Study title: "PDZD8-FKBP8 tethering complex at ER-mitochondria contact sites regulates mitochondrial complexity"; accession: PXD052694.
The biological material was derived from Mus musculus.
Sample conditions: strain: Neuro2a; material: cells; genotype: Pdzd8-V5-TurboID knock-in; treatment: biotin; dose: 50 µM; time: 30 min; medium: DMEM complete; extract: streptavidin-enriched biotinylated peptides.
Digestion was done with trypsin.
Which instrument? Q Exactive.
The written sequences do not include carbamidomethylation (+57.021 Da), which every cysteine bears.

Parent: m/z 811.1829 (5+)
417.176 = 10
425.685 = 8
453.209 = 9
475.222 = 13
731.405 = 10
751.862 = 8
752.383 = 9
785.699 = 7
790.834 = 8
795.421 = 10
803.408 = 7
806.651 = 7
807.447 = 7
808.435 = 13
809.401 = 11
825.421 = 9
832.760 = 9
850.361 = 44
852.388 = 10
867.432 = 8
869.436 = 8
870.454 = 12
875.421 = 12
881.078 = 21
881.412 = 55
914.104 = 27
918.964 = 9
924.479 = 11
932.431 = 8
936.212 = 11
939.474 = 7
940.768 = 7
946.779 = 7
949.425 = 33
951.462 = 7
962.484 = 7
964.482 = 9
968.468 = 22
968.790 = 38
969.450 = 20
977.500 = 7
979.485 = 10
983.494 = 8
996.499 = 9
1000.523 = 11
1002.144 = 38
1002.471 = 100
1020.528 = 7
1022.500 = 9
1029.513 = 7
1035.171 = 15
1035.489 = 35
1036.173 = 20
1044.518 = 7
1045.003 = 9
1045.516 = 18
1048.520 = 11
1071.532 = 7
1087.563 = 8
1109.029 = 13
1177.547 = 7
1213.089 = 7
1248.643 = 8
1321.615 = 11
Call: SLHDPDGQVVTYVSEAHEHDGYLYLGSFRSPFICR 90%
Precursor error: -4.4 ppm
Share of listed intensity explained: 52%
Bond coverage: 12 of 34
Stretches of unproven order: S1-D4, P5-Q8, S14-E15, H19-Y22, L23-R35
Ions assigned: 1002.471: y25+++ M+1, 881.412: y22+++ M+1, 850.361: b8, 1002.144: y25+++, 1035.489: y17-H2O++, 949.425: b9, 914.104: y23+++, 968.468: y24+++, 881.078: y22+++, 1035.171: y26+++, 475.222: b9++, 808.435: y13++, 1109.029: y18++, 1048.520: b10, 417.176: b8-NH3++, 453.209: b4, 425.685: b8++, 1213.089: y20++, 1177.547: y19++, 1044.518: y17++